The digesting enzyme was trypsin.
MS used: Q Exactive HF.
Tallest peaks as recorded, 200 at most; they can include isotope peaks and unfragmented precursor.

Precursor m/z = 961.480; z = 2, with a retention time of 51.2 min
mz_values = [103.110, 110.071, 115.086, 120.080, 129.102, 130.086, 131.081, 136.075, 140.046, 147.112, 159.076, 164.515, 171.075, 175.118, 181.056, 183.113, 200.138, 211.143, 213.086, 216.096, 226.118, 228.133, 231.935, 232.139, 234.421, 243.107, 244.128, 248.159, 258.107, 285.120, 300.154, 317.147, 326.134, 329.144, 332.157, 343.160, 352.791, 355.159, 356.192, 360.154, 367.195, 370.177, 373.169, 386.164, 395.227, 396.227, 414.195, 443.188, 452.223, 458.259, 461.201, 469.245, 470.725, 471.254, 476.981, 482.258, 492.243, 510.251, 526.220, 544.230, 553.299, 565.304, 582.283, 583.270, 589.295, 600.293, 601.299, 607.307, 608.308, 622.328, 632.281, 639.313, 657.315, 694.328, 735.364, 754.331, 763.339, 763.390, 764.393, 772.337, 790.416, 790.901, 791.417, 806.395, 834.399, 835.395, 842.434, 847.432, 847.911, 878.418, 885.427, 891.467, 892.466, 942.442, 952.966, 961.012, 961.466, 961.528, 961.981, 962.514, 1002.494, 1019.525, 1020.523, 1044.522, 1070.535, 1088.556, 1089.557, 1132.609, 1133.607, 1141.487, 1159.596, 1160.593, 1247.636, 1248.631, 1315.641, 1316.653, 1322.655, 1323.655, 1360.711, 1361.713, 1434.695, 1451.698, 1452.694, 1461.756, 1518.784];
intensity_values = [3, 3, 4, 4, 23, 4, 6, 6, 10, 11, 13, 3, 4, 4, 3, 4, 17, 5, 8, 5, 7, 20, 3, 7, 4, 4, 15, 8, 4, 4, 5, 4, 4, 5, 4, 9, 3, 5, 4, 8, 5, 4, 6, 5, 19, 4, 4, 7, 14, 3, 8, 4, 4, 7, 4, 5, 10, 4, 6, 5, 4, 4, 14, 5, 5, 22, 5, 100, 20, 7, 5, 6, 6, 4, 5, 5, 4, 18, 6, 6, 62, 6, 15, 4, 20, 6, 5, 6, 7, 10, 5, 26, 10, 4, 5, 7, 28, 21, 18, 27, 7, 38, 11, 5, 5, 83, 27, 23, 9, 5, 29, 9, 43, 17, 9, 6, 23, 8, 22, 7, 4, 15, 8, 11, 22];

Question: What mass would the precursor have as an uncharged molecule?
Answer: Neutral mass: 1920.945 Da; formula: (m/z − 1.00728) × 2.

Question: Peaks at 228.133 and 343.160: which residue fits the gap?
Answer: A residue mass of 115.027, that of aspartate (D), matches the observed gap of 115.027.

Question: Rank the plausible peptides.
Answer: NLDKEYAPIDGVPDFTK
Estimated confidence: 99%

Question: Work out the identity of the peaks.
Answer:
120.080 immonium F
129.102 y1-H2O
130.086 y1-NH3
136.075 immonium Y
147.112 y1
200.138 a2
211.143 int. PI
213.086 int. PD
228.133 b2
244.128 int. DK
248.159 y2
326.134 b3-NH3
332.157 int. YAP
343.160 b3
355.159 int. DKE-H2O
360.154 int. PDF
373.169 int. DKE
395.227 y3
396.227 y3+i
461.201 int. EYAP
471.254 b4
482.258 int. PIDGV
492.243 y4-H2O
510.251 y4
582.283 b5-H2O
583.270 b5-NH3
589.295 y5-H2O
600.293 b5
601.299 b5+i
607.307 y5
608.308 y5+i
763.390 y7
764.393 y7+i
806.395 a7
834.399 b7
835.395 b7+i
847.911 y15^2
878.418 y8
952.966 precursor-NH3^2
1044.522 b9
1070.535 y10-H2O
1088.556 y10
1089.557 y10+i
1159.596 y11
1160.593 y11+i
1315.641 b12
1316.653 b12+i
1322.655 y12
1323.655 y12+i
1451.698 y13
1452.694 y13+i

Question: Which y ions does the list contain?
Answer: y1, y2, y3, y4, y5, y7, y8, y10, y11, y12, y13 and y15.

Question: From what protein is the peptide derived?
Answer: Aspartate aminotransferase, mitochondrial (LOC116288528, A0A6P8H6T5, Actinia tenebrosa), residues 87 to 103.

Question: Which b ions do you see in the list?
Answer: b2, b3, b4, b5, b7, b9 and b12.

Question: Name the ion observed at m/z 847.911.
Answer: The m/z 847.911 peak is y15^2, meaning the last 15 residues (DKEYAPIDGVPDFTK), charge 2+.